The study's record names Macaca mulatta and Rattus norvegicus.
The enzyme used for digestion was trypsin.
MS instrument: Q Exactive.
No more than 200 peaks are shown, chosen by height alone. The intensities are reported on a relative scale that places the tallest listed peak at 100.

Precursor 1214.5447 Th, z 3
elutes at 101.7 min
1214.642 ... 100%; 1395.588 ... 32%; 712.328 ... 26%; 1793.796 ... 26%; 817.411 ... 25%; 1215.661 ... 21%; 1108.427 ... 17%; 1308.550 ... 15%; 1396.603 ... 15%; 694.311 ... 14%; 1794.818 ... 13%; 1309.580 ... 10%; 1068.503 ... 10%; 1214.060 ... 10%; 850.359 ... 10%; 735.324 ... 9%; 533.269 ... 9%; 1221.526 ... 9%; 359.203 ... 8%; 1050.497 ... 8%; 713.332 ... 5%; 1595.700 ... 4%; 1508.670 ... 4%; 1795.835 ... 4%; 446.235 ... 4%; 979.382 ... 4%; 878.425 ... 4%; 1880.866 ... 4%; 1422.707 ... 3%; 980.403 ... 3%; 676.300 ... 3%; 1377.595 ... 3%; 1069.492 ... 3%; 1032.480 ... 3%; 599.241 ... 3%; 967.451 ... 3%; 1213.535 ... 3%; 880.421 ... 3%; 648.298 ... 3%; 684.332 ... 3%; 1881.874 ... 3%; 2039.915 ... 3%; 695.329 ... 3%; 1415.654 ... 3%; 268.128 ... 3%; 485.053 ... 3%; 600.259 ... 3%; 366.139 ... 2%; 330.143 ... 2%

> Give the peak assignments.
m/z 359.203: y3
m/z 446.235: y4
m/z 533.269: y5
m/z 599.241: b6
m/z 648.298: y6
m/z 684.332: a7
m/z 694.311: b7-H2O
m/z 712.328: b7
m/z 713.332: b7 isotope
m/z 735.324: y7
m/z 850.359: y8
m/z 880.421: b9
m/z 967.451: b10
m/z 979.382: y9
m/z 1050.497: b11-H2O
m/z 1068.503: b11
m/z 1108.427: y10
m/z 1221.526: y11
m/z 1308.550: y12
m/z 1377.595: y13-H2O
m/z 1395.588: y13
m/z 1396.603: y13 isotope
m/z 1415.654: b14
m/z 1508.670: y14
m/z 1595.700: y15
m/z 1793.796: y17
m/z 1880.866: y18
m/z 1881.874: y18 isotope

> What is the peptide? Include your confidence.
GEHSSTLPASTPSYTSGTSPTSLSSLEEDSDSSPSR
Confidence: high, 99%

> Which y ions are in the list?
y3, y4, y5, y6, y7, y8, y9, y10, y11, y12, y13, y14, y15, y17 and y18.

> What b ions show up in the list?
b6, b7, b9, b10, b11 and b14.

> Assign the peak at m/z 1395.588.
The peak at m/z 1395.588 is y13: the last 13 residues (SSLEEDSDSSPSR), charge 1+.

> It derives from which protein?
Protein bassoon (Bsn, O88778, Rattus norvegicus), residues 972 to 1007 (not unique: other genes encoding it, 2).